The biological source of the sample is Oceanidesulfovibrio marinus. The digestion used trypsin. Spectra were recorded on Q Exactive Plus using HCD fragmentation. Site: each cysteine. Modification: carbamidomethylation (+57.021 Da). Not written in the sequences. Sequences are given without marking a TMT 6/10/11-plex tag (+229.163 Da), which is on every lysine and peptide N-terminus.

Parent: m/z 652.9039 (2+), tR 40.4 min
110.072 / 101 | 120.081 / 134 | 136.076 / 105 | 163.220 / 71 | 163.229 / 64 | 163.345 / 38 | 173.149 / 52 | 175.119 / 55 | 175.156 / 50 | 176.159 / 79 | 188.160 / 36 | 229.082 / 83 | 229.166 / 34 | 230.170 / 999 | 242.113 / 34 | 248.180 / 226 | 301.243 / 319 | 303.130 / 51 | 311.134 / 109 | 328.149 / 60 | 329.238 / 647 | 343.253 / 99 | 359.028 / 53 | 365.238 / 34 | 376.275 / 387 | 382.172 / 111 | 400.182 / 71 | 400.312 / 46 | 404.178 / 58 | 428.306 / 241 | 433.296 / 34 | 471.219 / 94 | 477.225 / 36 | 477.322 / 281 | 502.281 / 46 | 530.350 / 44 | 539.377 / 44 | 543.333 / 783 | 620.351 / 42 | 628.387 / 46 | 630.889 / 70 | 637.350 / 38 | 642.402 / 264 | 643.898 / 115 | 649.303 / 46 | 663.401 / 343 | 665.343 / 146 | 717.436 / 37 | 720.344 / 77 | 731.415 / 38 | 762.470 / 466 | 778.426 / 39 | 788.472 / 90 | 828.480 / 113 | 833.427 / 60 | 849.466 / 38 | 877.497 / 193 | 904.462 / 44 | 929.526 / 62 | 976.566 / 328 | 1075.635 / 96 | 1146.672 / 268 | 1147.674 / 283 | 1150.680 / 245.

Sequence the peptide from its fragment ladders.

The precursor sits at m/z 652.9039 with charge 2+, so the neutral mass is 1303.793 Da.

Reading from the C-terminal end, the y series starts at water plus a proton (19.018):
y1 376.275: +357.257 = K(+229.16)
y2 477.322: +101.047 = T
y3 663.401: +186.079 = W
y4 762.470: +99.069 = V
y5 877.497: +115.027 = D
y6 976.566: +99.069 = V
From the last y ion to the intact peptide (MH+): 328.23 = V with the terminal +229.16

b ions read from the N-terminal end; the starting point is a proton (1.007):
b1 329.238: +328.231 = V with the terminal +229.16
b2 428.306: +99.068 = V
b3 543.333: +115.027 = D
b4 642.402: +99.069 = V
b5 828.480: +186.078 = W
b6 929.526: +101.046 = T
Last b ion to whole peptide (MH+, less water): 357.26 = K(+229.16)

The matching peptide is VVDVWTK; 1303.791 Da is its calculated mass.

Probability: 99%
Ion assignments:
230.170 whole tag
301.243 a(1)
329.238 b(1)
376.275 y(1)
400.312 a(2)
428.306 b(2)
477.322 y(2)
543.333 b(3)
642.402 b(4)
643.898 p-H2O^2
663.401 y(3)
762.470 y(4)
828.480 b(5)
877.497 y(5)
929.526 b(6)
976.566 y(6)